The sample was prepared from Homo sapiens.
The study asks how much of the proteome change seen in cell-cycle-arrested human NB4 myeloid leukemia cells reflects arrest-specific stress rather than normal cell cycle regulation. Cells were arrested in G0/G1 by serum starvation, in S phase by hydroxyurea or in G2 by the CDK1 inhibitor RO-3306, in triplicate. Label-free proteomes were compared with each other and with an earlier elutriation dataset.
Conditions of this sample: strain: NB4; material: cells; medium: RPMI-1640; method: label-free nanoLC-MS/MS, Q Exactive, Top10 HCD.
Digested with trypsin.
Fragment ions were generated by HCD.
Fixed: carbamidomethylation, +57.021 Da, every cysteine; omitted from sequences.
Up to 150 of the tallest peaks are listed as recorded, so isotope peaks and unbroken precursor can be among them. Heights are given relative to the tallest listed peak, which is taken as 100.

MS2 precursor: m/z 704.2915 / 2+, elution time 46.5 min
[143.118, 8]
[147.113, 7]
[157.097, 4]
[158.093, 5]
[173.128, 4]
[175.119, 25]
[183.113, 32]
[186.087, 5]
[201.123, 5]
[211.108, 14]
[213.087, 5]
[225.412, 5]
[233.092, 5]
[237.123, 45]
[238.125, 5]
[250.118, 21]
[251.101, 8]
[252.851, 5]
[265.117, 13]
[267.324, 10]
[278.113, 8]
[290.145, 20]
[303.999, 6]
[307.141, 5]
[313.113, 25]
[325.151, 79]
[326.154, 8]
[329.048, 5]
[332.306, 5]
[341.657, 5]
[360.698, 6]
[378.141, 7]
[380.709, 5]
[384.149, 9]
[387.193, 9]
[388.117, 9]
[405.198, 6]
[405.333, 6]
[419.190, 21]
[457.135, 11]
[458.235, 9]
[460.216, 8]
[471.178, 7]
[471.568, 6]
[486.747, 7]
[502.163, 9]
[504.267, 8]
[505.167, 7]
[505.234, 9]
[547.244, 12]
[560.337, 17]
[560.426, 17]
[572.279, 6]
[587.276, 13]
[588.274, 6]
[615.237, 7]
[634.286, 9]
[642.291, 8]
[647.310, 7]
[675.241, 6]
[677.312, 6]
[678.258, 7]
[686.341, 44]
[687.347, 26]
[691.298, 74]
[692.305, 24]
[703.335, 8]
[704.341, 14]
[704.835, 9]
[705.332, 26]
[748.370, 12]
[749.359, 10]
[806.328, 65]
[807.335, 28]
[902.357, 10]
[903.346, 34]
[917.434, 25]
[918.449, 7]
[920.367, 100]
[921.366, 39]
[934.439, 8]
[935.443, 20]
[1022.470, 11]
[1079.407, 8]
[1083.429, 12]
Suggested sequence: (-17.03)-QVNYNDGSQEDR (firm)
Elemental formula: C56H82N18O25
Mass error: -1.0 ppm
Explained intensity: 50%
From protein: Chromodomain-helicase-DNA-binding protein 4 (CHD4, Q14839)
Fragment matches:
y1 +R	175.119
y2 +D	290.145
y3 +E	419.190
y4 +Q	547.244
y5 +S	634.286
y6 +G	691.298
y7 +D	806.328
y8 +N	920.367
y9 +Y	1083.429
b2 +(-17.03)-QV	211.108
b3 +N	325.151
y1-17	158.093
y8-18	902.357
y8-17	903.346
b3-18	307.141
b4-17	471.178
a2	183.113
NY-28 internal	250.118
NY internal	278.113
b3 iso1	326.154
y6 iso1	692.305
y7 iso1	807.335
y8 iso1	921.366